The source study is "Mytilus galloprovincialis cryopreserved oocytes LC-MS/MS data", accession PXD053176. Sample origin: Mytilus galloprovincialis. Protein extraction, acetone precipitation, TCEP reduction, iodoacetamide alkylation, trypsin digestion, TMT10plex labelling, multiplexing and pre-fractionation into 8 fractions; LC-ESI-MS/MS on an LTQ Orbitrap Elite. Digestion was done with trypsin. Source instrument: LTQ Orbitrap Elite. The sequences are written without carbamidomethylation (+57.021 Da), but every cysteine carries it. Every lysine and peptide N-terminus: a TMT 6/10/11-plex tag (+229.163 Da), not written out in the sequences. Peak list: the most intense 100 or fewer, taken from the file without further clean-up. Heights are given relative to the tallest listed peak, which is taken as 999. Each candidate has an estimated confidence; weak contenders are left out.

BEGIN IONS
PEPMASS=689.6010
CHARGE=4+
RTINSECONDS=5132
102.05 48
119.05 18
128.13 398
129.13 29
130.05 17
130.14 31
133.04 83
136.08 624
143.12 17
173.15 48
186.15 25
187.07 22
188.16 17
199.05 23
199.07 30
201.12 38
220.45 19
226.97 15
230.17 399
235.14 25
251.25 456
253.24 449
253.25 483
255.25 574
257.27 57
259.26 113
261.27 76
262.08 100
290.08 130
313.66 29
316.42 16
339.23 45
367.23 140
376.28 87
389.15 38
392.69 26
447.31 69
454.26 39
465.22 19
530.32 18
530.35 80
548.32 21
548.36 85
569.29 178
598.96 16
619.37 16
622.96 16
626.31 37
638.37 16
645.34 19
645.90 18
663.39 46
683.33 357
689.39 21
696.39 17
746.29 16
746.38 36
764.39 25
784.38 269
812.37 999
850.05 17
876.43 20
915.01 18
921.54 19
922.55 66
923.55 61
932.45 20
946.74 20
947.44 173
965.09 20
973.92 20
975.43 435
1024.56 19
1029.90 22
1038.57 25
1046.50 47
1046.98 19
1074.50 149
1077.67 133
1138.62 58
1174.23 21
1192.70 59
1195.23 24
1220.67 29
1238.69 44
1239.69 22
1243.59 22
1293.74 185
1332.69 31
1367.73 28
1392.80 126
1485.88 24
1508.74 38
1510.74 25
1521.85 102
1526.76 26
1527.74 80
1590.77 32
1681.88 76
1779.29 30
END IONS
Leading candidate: HSDGGEYVCEVTDGKDTAK, confident, 99%
Mods: only the fixed ones
Chemical formula: C108[13C]12H190N27[15N]3O41S
Theoretical neutral mass: 2754.3739 Da
Error: +0.4 ppm
Explained intensity: 62%
Bonds covered: 17 of 18
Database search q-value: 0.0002
Protein: Obscurin-RhoGEF (MGAL_10B050380, A0A8B6D3Z8)
Species: Mytilus galloprovincialis
Stretches of unproven order: G14-K15
Explained peaks: 376.28 is y1+, 447.31 is y2+, 548.36 is y3+, 663.39 is y4+, 1077.67 is y6+, 1192.70 is y7+, 1293.74 is y8+, 1392.80 is y9+, 1521.85 is y10+, 1681.88 is y11+, 367.23 is b1+, 454.26 is b2+, 569.29 is b3+, 626.31 is b4+, 313.66 is b4++, 683.33 is b5+, 812.37 is b6+, 975.43 is b7+, 1074.50 is b8+, 530.35 is y3-H2O+, 638.37 is y8-H2O++, 339.23 is a1+, 784.38 is a6+, 947.44 is a7+, 187.07 is int(GE), 201.12 is int(VT), 262.08 is int(CE-CO), 290.08 is int(CE), 389.15 is int(VCE), 530.32 is int(DGK), 645.34 is int(DGKD), 102.05 is imm E, 133.04 is imm C(cam), 136.08 is imm Y, 230.17 is cleaved tag, 128.13 is tag reporter, 129.13 is tag reporter, 130.14 is tag reporter